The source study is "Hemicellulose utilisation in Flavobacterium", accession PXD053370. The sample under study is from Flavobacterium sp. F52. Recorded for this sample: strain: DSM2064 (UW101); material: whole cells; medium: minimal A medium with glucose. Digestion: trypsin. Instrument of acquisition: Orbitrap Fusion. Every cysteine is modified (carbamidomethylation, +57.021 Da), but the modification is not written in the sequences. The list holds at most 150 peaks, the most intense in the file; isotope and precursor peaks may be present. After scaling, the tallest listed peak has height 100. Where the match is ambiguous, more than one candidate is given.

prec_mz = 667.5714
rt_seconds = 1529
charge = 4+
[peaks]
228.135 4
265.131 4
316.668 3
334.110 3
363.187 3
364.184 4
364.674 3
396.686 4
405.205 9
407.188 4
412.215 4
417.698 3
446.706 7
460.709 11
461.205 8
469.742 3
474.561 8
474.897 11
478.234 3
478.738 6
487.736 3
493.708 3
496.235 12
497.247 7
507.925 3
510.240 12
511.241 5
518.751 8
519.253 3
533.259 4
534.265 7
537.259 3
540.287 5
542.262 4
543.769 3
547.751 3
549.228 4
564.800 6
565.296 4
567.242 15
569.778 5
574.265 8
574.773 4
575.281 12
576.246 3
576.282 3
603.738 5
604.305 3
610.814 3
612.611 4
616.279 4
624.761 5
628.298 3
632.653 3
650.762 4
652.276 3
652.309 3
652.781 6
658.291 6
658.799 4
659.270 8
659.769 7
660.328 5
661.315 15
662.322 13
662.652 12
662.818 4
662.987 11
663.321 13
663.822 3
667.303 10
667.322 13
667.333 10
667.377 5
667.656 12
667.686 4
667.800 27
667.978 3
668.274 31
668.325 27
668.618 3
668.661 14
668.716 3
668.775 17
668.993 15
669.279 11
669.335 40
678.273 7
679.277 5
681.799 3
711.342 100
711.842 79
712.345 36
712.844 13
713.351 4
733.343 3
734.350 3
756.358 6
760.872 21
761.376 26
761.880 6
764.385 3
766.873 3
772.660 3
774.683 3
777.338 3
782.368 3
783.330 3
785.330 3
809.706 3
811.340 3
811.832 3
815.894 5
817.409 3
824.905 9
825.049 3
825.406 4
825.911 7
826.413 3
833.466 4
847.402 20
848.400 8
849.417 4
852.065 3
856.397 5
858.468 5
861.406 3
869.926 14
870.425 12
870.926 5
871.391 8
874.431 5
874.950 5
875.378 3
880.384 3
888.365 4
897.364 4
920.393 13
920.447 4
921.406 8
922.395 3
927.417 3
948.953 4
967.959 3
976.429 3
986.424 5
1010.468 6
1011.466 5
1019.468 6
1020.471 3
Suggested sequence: IEKDTM[Oxidation]GEVQVPADKYWGAQTER
Certainty: 0.99
Next best: none in contention
PTMs: oxidation on M6
Chemical formula: C115H179N31O40S
Calculated monoisotopic mass: 2666.2646 Da
Precursor error: -3.0 ppm
Cleavages seen: 12 of 22
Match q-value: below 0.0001
Source protein: Fumarate hydratase class II (fumC, A0ABY0LU02)
Position in protein: 5-27
Order not fixed by the main ion series: E2-E8, P12-D14, T21-R23
Matched peaks:
| m/z | ion |
|---|---|
| 405.205 | y3 |
| 533.259 | y4 |
| 604.305 | y5 |
| 661.315 | y6 |
| 847.402 | y7 |
| 1010.468 | y8 |
| 569.778 | y9++ |
| 711.342 | y12++ |
| 474.561 | y12+++ |
| 760.872 | y13++ |
| 824.905 | y14++ |
| 874.431 | y15++ |
| 852.065 | y22+++ |
| 920.393 | b8 |
| 460.709 | b8++ |
| 1019.468 | b9 |
| 510.240 | b9++ |
| 574.265 | b10++ |
| 815.894 | y14-H2O++ |
| 856.397 | b8-CH4SO |
| 756.358 | b14-H2O++ |
| 407.188 | internal DKY |
| 412.215 | internal PADK |
| 575.281 | internal PADKY |
| 474.897 | y12+++ isotope |
| 576.282 | internal PADKY isotope |
| 711.842 | y12++ isotope |
| 712.345 | y12++ 2nd isotope |
| 712.844 | y12++ 3rd isotope |
| 761.376 | y13++ isotope |
| 761.880 | y13++ 2nd isotope |
| 825.406 | y14++ isotope |
| 825.911 | y14++ 2nd isotope |
| 826.413 | y14++ 3rd isotope |
| 848.400 | y7 isotope |
| 1011.466 | y8 isotope |
| 1020.471 | b9 isotope |